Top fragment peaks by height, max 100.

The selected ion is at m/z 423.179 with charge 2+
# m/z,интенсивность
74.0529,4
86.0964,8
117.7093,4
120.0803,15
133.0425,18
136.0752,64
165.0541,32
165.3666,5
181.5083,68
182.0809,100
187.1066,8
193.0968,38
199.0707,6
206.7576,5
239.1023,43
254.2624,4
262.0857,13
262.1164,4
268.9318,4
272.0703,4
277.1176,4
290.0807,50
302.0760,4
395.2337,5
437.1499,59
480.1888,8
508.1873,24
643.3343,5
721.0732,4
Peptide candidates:
1. C[Carbamidomethyl]EFAVGY: almost certain
PTMs: carbamidomethylation on C1
Calculated mass: 844.3425 Da
Share of listed intensity explained: 66%
Bonds covered: 5 of 6
Protein's organism: Homo sapiens
Measured neutral mass: 844.343 Da
Stretches of unproven order: C1-E2
What each peak is: 120.0803 (Imm-F), 133.0425 (a1), 136.0752 (Imm-Y), 182.0809 (y1), 239.1023 (y2), 262.0857 (a2), 272.0703 (b2-H2O), 277.1176 (internal EF), 290.0807 (b2), 437.1499 (b3), 480.1888 (a4), 508.1873 (b4)

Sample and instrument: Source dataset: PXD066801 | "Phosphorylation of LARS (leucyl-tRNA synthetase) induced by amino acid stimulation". Sample: Homo sapiens. The sample: strain: HEK293T; material: cells; genotype: overexpression of FLAG-tagged LARS; extract: anti-FLAG affinity purification, in-gel digest of LARS band. The proteins had been digested by trypsin. Run on Orbitrap Eclipse.